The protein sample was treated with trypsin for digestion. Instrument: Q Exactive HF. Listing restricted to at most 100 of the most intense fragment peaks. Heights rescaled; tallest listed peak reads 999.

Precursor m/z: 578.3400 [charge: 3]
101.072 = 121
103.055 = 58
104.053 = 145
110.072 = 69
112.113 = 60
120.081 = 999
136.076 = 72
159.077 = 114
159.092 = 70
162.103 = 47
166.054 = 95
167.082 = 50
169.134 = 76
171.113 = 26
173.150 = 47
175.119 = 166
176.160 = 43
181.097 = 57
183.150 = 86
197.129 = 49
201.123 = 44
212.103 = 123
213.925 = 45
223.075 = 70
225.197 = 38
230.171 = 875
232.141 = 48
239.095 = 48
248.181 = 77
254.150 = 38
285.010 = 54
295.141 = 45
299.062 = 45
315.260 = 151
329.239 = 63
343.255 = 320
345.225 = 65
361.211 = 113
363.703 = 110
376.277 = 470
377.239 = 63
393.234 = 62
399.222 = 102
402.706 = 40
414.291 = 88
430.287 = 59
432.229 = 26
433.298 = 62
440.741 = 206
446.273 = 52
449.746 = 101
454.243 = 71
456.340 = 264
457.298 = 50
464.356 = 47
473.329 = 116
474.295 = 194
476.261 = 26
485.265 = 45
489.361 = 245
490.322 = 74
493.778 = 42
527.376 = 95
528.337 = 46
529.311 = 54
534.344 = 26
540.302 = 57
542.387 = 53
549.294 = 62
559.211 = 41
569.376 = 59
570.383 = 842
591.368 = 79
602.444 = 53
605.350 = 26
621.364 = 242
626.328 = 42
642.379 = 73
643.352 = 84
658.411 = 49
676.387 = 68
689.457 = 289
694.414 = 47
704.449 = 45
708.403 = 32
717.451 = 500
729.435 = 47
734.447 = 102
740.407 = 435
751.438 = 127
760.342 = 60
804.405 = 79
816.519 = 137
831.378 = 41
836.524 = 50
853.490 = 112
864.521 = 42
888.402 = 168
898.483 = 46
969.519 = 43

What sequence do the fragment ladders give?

A neutral mass of 1731.998 Da follows from the precursor at m/z 578.3400 with charge 3+.

y ions, from the C-terminus, starting at water plus a proton (19.018):
y1 175.119: +156.101 = R
y2 232.141: +57.022 = G
y3 345.225: +113.084 = L/I
y4 446.273: +101.048 = T
y? 804.405: +358.132 = an unread stretch
Spacing between the final y ion and MH+: 928.60 = an unread stretch

From a start of one proton (1.007), the b ions read from the N-terminal end:
b1 343.255: +342.248 = L/I with the terminal +229.16
b2 456.340: +113.085 = L/I
b3 570.383: +114.043 = N
b4 717.451: +147.068 = F
b5 816.519: +99.068 = V

From b 816.519, y 804.405 and the neutral mass: 113.09 = L/I

Reading, N- to C-terminus: [TMT6plex]-LLNFVL(358.132 Da)TLGR (unresolved stretches are given as masses). L stands for leucine or isoleucine, which have the same mass.

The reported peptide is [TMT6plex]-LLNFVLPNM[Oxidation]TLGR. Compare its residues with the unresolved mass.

The gap of 358.132 is PNM[Oxidation], calculated 358.131.
Peptide mass: 1731.991 Da (calculated).

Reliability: near certain, 99%
Interpreted peaks:
* 104.05 = immonium M
* 120.08 = immonium F
* 175.12 = y1
* 230.17 = cleaved tag
* 232.14 = y2
* 315.26 = a1
* 343.26 = b1
* 345.23 = y3
* 402.71 = y7 2+
* 446.27 = y4
* 456.34 = b2
* 529.31 = y5-CH4SO
* 542.39 = a3
* 570.38 = b3
* 643.35 = y6-CH4SO
* 689.46 = a4
* 717.45 = b4
* 740.41 = y7-CH4SO
* 804.41 = y7
* 816.52 = b5
* 853.49 = y8-CH4SO